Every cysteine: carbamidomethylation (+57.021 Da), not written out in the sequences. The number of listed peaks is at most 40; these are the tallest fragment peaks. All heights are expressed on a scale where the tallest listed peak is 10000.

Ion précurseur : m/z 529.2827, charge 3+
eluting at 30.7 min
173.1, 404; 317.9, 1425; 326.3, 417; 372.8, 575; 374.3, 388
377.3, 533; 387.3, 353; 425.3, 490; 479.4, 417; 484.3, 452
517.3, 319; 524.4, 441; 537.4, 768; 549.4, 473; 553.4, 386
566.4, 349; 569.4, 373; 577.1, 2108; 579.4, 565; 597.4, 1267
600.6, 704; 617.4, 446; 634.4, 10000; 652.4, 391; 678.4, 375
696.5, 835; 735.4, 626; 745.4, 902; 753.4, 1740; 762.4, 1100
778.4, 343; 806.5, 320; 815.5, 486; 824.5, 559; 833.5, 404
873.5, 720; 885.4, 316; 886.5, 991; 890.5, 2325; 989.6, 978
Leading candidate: ATVDPLVGAQPYQAR, high
Chemical formula: C70H112N20O22
Mass error: +0.2 ppm
Neutral mass: 1584.826 Da
Explained peaks:
| m/z | ion |
|---|---|
| 173.1 | b2 |
| 317.9 | y5(2+) |
| 374.3 | y3 |
| 377.3 | b8(2+) |
| 387.3 | b4 |
| 484.3 | b5 |
| 537.4 | y4 |
| 569.4 | a6 |
| 579.4 | b6-H2O |
| 597.4 | b6 |
| 600.6 | y11(2+) |
| 617.4 | y5-NH3 |
| 634.4 | y5 |
| 678.4 | b7-H2O |
| 696.5 | b7 |
| 735.4 | b8-H2O |
| 745.4 | y6-NH3 |
| 753.4 | b8 |
| 762.4 | y6 |
| 806.5 | b9-H2O |
| 824.5 | b9 |
| 833.5 | y7 |
| 873.5 | y8-NH3 |
| 890.5 | y8 |
| 989.6 | y9 |

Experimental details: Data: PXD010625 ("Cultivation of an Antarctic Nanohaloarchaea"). Conditions of this sample: run type: fraction series; organism: Candidatus Nanohaloarchaeum antarcticus with Halorubrum lacusprofundi (enrichment co-culture); material: cells (whole cell protein extract); extract: SDS-PAGE gel slice, in-gel trypsin digest; fraction: gel slice below 52 kDa. Protein cleavage by trypsin. MS instrument: Orbitrap Fusion Lumos. MS2 resolution: low (0.5 m/z tolerance).